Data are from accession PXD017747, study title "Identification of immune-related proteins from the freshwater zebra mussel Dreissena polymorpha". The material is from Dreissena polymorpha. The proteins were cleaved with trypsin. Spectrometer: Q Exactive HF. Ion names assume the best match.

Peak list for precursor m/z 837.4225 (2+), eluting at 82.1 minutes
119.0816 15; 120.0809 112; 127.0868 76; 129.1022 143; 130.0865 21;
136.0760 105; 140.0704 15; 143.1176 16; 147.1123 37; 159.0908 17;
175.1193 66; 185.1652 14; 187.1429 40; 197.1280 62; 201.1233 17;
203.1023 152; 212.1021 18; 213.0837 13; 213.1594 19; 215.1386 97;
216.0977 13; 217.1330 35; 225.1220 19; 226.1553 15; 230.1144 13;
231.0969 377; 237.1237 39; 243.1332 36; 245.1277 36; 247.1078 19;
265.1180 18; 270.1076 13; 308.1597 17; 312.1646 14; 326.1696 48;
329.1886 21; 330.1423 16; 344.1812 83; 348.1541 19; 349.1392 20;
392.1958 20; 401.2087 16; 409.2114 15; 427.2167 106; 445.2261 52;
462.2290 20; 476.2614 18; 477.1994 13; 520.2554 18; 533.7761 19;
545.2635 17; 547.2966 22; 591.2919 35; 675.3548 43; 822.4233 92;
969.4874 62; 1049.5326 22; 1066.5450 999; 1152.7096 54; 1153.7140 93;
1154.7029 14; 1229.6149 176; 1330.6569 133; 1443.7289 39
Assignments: 1066.55 = y9, 231.10 = b2, 1229.61 = y10, 203.10 = a2, 1330.66 = y11, 120.08 = imm F, 427.22 = b4-H2O, 136.08 = imm Y, 215.14 = internal LT, 822.42 = y7, 344.18 = b3, 175.12 = y1, 197.13 = internal LT-H2O, 969.49 = y8, 445.23 = b4, 326.17 = b3-H2O, 675.35 = y6, 187.14 = internal LT-CO, 237.12 = internal TY-CO, 1443.73 = y12, 243.13 = internal EL, 245.13 = internal PF, 217.13 = internal PF-CO, 591.29 = internal PFFQA, 547.30 = y5, 329.19 = y3, 392.20 = internal PFF, 225.12 = internal EL-H2O, 247.11 = internal TY-H2O, 533.78 = y9++, 265.12 = internal TY, 520.26 = internal PFFQ, 476.26 = y4, 312.16 = y3-NH3, 213.08 = b2-H2O
Match: TELTYPFFQAFGPR, secure, 99%
Calculated mass: 1672.8249 Da; Precursor mass error: +3.3 ppm; Intensity explained: 80%; Bond coverage: 11 of 13; Protein match: ABC-2 type transporter transmembrane domain-containing protein (DPMN_118707, A0A9D4JRB8); Residues: 82-95; Protein's organism: Dreissena polymorpha